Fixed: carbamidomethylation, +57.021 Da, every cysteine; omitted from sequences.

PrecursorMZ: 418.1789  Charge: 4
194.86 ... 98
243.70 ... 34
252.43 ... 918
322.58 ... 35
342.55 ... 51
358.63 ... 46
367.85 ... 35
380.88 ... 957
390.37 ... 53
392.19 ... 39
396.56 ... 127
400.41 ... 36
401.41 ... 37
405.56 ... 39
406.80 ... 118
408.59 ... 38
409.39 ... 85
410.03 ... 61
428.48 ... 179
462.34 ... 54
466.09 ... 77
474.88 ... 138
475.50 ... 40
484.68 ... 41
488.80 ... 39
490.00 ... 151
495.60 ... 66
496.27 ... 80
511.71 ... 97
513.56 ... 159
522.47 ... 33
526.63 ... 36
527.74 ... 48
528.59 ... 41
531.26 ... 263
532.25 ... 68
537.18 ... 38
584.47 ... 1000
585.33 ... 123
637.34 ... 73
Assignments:
y3²⁺	194.86
y4²⁺	252.43
y9³⁺	380.88
b10³⁺	428.48
y12³⁺	511.71
b4	531.26
b4 M+1	532.25
b9²⁺	584.47
Call: HYDDDRYSDDRGR (prob. 0.98)
PTMs: none | Precursor mass error: -0.7 ppm | Explained intensity: 63% | Cleavages seen: 4 of 12 | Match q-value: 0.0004 | Order taken from the database: Y2-D4, D5-D9, R11-R13

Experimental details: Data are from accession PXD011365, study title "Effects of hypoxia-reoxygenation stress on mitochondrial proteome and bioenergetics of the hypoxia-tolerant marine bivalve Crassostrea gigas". The sample was obtained from Magallana gigas. Sample details: material: gill mitochondria; extract: phosphoprotein-enriched mitochondrial proteins. Digested with trypsin. Fragment tolerance: 0.5 m/z.